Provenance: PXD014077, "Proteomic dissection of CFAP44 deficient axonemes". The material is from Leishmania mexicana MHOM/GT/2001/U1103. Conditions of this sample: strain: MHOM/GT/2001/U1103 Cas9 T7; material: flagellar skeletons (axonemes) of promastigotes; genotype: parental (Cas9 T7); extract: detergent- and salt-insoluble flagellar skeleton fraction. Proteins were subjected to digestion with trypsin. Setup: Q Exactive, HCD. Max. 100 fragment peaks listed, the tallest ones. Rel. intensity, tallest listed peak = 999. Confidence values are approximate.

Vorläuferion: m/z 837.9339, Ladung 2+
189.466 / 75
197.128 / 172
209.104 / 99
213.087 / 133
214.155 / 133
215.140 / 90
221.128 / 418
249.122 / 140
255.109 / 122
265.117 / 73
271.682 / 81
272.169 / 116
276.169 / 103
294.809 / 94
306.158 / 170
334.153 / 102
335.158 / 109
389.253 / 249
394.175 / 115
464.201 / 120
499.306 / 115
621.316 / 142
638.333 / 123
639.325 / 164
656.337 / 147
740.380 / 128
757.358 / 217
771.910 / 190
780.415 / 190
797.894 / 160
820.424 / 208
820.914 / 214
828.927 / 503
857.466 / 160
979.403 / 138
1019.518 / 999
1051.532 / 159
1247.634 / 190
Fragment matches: y2 +TR 276.169, y3 +L 389.253, y8 1019.518, y10 +ID 1247.634, y12(2+) +RR 780.415, b5 656.337, y12-17(2+) 771.910, b2-17 255.109, b5-18 638.333, b5-17 639.325, precursor-18(2+) 828.927, internal LT-18 197.128, internal LT 215.140
Peptide matches:
1. DRRIDEIMQELTR (probable, 90%)
Theoretical neutral mass: 1673.8519 Da; Backbone bonds with an ion: 5 of 12; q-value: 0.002; Taxon: Leishmania mexicana; Precursor neutral mass: 1673.853 Da; Residues the ladder does not order: I4-D5, E6-E10, T12-R13